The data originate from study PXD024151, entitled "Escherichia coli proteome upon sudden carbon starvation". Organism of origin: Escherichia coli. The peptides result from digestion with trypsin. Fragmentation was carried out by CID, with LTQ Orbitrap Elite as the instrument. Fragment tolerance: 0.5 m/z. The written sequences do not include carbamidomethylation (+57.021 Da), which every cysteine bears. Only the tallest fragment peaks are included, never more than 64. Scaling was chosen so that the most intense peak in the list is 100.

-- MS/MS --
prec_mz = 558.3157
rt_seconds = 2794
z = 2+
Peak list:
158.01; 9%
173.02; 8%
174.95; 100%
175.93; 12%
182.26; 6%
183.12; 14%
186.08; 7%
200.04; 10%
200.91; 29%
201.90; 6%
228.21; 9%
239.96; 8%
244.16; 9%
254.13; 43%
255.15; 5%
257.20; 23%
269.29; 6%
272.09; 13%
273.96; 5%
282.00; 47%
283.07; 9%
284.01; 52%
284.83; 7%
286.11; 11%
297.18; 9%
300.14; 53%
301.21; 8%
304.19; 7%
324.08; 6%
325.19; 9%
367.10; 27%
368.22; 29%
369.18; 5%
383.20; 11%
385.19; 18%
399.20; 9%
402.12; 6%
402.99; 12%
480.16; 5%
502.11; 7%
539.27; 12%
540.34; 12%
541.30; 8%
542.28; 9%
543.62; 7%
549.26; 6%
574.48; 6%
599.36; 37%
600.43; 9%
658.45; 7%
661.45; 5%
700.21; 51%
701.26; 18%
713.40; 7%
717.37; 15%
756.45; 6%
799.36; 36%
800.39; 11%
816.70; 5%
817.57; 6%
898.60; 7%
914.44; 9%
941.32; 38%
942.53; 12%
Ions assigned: 174.95 (y(1)), 402.99 (y(3)), 200.91 (b(2)), 300.14 (b(3)), 941.32 (b(8)), 158.01 (y(1)-NH3), 282.00 (b(3)-H2O), 173.02 (a(2)), 272.09 (a(3)), 549.26 (precursor-H2O^2+)
Suggested sequence: EAVKREVER, likely, 75%; else EAVKERVER, long shot, 15%
Two adjacent residues could be the other way round.
Measured neutral mass: 1114.617 Da